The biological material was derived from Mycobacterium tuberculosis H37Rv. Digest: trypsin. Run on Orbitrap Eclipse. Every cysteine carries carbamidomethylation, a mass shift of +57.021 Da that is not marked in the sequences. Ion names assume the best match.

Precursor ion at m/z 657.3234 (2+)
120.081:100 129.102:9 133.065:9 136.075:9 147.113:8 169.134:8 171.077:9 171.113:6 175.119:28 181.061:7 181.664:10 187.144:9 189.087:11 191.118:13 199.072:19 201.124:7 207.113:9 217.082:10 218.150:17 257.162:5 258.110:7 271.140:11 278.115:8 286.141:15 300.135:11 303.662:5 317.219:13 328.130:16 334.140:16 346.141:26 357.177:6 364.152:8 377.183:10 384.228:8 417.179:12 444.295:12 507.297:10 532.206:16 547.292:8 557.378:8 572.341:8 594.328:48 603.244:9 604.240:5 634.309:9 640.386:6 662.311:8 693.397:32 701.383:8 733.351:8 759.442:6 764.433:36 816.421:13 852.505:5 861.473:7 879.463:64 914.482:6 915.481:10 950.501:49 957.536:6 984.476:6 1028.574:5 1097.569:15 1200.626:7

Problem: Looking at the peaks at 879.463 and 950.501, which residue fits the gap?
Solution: A gap of 71.038 fits alanine (A), residue mass 71.037.

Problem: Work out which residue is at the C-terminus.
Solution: Lysine, written K.

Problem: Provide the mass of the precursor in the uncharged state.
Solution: 1312.632 Da, which is the difference m/z − 1.00728 multiplied by 2.

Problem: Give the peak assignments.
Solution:
| m/z | ion |
|---|---|
| 120.081 | F immonium |
| 879.463 | y8 |
| 950.501 | y9 |
| 594.328 | y5 |
| 764.433 | y7 |
| 693.397 | y6 |
| 346.141 | b3-H2O |
| 199.072 | b2-H2O |
| 218.150 | y2 |
| 334.140 | internal FAD |
| 532.206 | b5-H2O |
| 286.141 | internal DAV |
| 1097.569 | y10 |
| 317.219 | y3 |
| 417.179 | b4-H2O |
| 189.087 | a2 |
| 377.183 | internal VSW[+3.9949] |
| 217.082 | b2 |
| 507.297 | y4 |
| 603.244 | b6-H2O |
| 129.102 | y1-H2O |
| 147.113 | y1 |
| 364.152 | b3 |
| 278.115 | internal SW[+3.9949] |
| 201.124 | y2-NH3 |
| 258.110 | internal ADA |
| 171.113 | internal AV |
| 357.177 | internal ADAV |

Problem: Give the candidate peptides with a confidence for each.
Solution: ESFADAVSW[+3.9949]VAK
Reliability: 90%

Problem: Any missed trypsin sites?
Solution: No site was missed.

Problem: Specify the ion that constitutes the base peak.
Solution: That's F immonium at m/z 120.081, in other words the immonium ion of phenylalanine.

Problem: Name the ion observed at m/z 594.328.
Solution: m/z 594.328 is identified as y5, representing the last 5 residues (SWVAK), charge 1+.

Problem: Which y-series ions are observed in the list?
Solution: y1, y2, y3, y4, y5, y6, y7, y8, y9 and y10.